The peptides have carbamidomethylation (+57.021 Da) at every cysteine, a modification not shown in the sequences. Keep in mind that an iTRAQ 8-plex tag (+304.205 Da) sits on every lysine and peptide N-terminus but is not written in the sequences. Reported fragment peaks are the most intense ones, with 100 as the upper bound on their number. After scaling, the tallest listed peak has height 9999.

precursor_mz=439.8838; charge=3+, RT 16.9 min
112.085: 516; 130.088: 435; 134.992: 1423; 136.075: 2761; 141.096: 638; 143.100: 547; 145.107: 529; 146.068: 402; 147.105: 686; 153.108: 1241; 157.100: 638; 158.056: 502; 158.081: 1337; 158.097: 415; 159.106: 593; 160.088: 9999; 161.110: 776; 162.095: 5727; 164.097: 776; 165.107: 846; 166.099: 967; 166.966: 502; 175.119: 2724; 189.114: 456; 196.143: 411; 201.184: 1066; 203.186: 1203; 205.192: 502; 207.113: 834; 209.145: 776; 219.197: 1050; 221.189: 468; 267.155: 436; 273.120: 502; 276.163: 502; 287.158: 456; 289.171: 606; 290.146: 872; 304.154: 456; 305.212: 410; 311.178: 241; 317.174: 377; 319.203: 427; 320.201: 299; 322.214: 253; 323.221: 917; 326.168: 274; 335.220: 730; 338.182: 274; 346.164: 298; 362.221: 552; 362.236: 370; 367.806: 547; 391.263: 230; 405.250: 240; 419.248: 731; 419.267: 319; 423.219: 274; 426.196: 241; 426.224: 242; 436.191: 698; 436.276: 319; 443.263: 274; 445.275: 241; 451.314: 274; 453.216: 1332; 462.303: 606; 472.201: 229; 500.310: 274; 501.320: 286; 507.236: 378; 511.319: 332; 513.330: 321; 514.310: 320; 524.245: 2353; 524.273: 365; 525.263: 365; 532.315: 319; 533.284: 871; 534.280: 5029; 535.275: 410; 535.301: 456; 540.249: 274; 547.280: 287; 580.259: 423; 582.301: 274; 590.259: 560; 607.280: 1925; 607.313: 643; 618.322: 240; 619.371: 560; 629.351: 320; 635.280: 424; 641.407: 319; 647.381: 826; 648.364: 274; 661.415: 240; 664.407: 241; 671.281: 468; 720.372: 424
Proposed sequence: GGDLM[+15.9949]AYDR (confidence 0.99)
Modifications: oxidation on M5
Elemental formula: C48[13C]7H88N15[15N]O19S
Monoisotopic mass: 1316.6338 Da
Precursor mass error: -3.2 ppm
Share of listed intensity explained: 25%
Bonds covered: 7 of 8
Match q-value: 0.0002
Protein match: Heterogeneous nuclear ribonucleoprotein K (Hnrnpk, P61979)
Position in protein: 317-325
Precursor neutral mass: 1316.630 Da
Stretches of unproven order: G2-D3
Peak annotations: 175.119 is y1 | 290.146 is y2 | 453.216 is y3 | 524.245 is y4 | 671.281 is y5 | 362.236 is b1 | 534.280 is b3 | 273.120 is y2-17 | 607.280 is y5-64 | 720.372 is y6-64 | 629.351 is b4-18 | 391.263 is a2 | 136.075 is Imm-Y | 305.212 is intact tag

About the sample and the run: The sample was obtained from Mus musculus. Experimental condition: material: cultured fibroblast cells; time: 24 h treatment; medium: DMEM with 10% fetal bovine serum; mixed in run: normal NIH-3T3 and Ras-transformed NIH-3T3 cells treated with vehicle (DMSO), geldanamycin, PU-H71 or pochoxime A. Digested with trypsin. Instrument | TripleTOF 5600.